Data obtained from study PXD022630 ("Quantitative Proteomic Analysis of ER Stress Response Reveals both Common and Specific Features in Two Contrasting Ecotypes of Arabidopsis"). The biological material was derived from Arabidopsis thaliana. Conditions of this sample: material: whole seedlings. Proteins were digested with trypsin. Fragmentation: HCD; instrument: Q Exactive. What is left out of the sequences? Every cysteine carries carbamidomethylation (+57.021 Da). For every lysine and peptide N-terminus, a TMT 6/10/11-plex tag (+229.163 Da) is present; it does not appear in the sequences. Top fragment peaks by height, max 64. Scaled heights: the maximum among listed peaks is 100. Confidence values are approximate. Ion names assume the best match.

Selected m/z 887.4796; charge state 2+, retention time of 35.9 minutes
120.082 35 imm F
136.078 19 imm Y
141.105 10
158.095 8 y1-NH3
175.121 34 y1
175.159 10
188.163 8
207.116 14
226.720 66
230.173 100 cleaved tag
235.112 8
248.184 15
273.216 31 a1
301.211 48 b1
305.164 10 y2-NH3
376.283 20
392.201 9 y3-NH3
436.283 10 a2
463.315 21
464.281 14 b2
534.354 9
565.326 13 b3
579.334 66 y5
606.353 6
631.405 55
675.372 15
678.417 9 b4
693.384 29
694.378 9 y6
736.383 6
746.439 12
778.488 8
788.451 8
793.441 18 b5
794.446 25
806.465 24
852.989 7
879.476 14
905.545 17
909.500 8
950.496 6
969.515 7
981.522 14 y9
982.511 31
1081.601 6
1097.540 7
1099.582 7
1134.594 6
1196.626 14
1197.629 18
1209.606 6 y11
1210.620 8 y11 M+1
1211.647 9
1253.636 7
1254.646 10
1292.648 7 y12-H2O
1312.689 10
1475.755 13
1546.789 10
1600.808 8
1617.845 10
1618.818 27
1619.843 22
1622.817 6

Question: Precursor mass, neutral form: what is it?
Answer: By the relation M = (m/z − 1.00728) × 2, M is 1772.945 Da.

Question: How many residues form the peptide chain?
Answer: Its length is 14 residues.

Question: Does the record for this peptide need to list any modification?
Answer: No modifications to list.

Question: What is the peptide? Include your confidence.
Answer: AYTLDSSLDGLSFR (confident)

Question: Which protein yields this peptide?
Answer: Cyclic phosphodiesterase (At4g18930, O04147), residues 139 to 152 (not unique: other genes encoding it, 2).

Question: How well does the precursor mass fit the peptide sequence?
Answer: Calculation gives m/z 887.4647, hence an error of +16.8 ppm.

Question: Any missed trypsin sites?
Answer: Missed cleavages: none.